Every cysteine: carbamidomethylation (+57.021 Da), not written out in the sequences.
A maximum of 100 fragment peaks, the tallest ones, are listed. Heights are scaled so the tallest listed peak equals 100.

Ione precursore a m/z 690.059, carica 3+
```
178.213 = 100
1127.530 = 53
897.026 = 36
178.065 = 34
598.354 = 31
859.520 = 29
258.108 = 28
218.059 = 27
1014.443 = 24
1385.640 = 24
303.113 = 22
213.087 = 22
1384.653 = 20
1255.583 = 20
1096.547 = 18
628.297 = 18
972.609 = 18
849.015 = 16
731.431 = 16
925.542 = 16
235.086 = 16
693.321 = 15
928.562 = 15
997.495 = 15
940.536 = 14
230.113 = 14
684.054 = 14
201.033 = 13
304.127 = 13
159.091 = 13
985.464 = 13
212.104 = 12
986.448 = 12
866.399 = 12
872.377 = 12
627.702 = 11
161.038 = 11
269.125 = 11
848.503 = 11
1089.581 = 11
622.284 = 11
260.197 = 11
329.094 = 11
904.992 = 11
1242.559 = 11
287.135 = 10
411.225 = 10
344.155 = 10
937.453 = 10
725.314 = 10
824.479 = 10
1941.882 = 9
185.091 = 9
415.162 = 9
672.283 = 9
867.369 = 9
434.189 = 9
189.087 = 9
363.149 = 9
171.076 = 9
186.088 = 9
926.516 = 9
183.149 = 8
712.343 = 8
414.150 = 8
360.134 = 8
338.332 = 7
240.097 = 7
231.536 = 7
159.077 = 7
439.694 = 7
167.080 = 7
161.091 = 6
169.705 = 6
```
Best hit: STSPPKQAEAVLKTLQELK (90%)
PTMs: none
Molecular formula: C91H158N24O30
Monoisotopic mass: 2067.1576 Da
Intensity explained: 23%
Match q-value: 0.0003
Precursor neutral mass: 2067.155 Da
Order taken from the database: S1-T2, P5-A10, T14-E17, L18-K19
Peak labels:
161.09 → a2+
171.08 → b2-H2O+
189.09 → b2+
258.11 → b3-H2O+
260.20 → y2+
598.35 → y16+++
684.05 → precursor-H2O+++
731.43 → y6+
848.50 → y15++
859.52 → y7+
897.03 → y16++
904.99 → b17++
940.54 → y17++
972.61 → y8+
997.50 → b10+

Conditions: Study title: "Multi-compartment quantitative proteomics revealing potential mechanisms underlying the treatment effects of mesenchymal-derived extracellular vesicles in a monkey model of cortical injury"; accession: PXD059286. Sampled organism(s): Macaca mulatta. Sample details: material: depleted plasma; health: cortical injury of primary motor cortex; time: 14 days after injury (before second infusion). Peptides were produced with trypsin as the protease. Run on Orbitrap Fusion Lumos, fragmented with HCD.